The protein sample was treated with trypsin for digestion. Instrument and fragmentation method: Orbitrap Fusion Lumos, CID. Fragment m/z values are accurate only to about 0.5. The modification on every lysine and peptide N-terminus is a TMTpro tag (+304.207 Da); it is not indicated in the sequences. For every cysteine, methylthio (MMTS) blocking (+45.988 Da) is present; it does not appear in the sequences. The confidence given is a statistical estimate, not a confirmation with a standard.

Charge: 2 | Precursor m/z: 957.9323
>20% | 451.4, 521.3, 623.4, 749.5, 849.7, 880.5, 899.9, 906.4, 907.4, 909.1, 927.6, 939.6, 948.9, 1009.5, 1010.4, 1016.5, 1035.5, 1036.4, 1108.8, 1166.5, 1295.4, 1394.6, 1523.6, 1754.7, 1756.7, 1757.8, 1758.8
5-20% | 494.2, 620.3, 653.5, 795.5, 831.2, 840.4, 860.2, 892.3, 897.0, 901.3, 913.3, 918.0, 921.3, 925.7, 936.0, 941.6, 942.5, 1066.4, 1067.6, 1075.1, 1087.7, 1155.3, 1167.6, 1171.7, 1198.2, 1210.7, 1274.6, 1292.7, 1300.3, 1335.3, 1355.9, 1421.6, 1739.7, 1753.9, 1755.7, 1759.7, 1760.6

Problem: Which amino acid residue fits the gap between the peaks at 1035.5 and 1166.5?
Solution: Between the peaks lies a gap of 131.0, matching methionine (M), for which the residue mass is 131.0.

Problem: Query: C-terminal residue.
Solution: R, arginine.

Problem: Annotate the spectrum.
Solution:
- 494.2: y_4
- 623.4: y_5
- 906.4: y_8
- 1035.5: y_9
- 1166.5: y_10
- 1295.4: y_11
- 1394.6: y_12
- 1523.6: y_13
- 521.3: b_2
- 620.3: b_3
- 749.5: b_4
- 880.5: b_5
- 1009.5: b_6
- 1066.4: b_7
- 1292.7: b_9
- 1421.6: b_10
- 1274.6: b_9-H2O
- 948.9: prec-H2O²⁺
- 907.4: y_8 isotope
- 1010.4: b_6 isotope
- 1167.6: y_10 isotope

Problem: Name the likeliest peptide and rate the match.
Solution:
  SEVEMEGPEECLGR 99%

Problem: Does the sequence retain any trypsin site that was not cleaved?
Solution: Count: 0.

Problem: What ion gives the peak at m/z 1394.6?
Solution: The ion at m/z 1394.6 is y_12, corresponding to the last 12 residues (VEMEGPEECLGR), charge 1+.